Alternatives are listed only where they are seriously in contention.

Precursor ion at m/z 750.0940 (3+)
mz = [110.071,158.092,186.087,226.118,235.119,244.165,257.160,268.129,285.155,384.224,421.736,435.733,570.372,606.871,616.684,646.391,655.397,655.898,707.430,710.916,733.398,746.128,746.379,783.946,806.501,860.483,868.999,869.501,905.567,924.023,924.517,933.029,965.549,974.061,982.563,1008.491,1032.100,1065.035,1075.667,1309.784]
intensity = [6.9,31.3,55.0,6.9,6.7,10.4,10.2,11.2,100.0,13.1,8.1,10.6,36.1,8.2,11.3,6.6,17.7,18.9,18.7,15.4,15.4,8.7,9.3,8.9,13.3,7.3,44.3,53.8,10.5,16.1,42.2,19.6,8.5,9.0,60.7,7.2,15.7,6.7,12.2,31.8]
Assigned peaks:
y5: 570.372
y6 +H: 707.430
y7 +V: 806.501
y8 +V: 905.567
y10 +GL: 1075.667
y11²⁺ +H: 606.871
y12 +P: 1309.784
y12²⁺: 655.397
y14²⁺ +EQ: 783.946
y16²⁺ +GL: 868.999
y17²⁺ +Q: 933.029
y18²⁺ +V: 982.563
y19²⁺ +V: 1032.100
b2 +NA: 186.087
b3 +V: 285.155
b4 +V: 384.224
y13-NH3²⁺: 710.916
y16-NH3²⁺: 860.483
y17-H2O²⁺: 924.023
y17-NH3²⁺: 924.517
b3-NH3: 268.129
a2: 158.092
a3: 257.160
internal QP: 226.118
internal PH: 235.119
immonium H: 110.071
y12²⁺ M+1: 655.898
y16²⁺ M+1: 869.501
Putative IDs:
* NAVVQGLEQPHGLVVHPLRGK	0.99
Modified residues: none; Precursor error: +0.1 ppm; Share of listed intensity explained: 86%; Cleavages seen: 12 of 20; Protein: Prolow-density lipoprotein receptor-related protein 1 (LRP1, Q07954); Residues: 1695-1715; Organism: Homo sapiens; Order not fixed by the main ion series: N1-A2, G6-L7, E8-Q9, G12-L13, P17-K21

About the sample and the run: The sample was obtained from Homo sapiens. Structural study of the dynactin complex combining cryo-EM with crosslinking mass spectrometry to build models of the shoulder and pointed end. Purified dynactin was crosslinked with BS3, digested, and crosslinked peptides were enriched by strong cation exchange and size exclusion chromatography fractionation before LC-MS/MS; crosslinks support subunit assignment. Sample details: run type: fraction series; material: purified dynactin complex from brain; treatment: BS3 crosslinking; dose: 1.5 mM BS3; time: 2 hours crosslinking at 4 °C; extract: peptide size exclusion crosslink enrichment; fraction: SEC fraction 10. enzyme=trypsin. The data come from Orbitrap Fusion Lumos.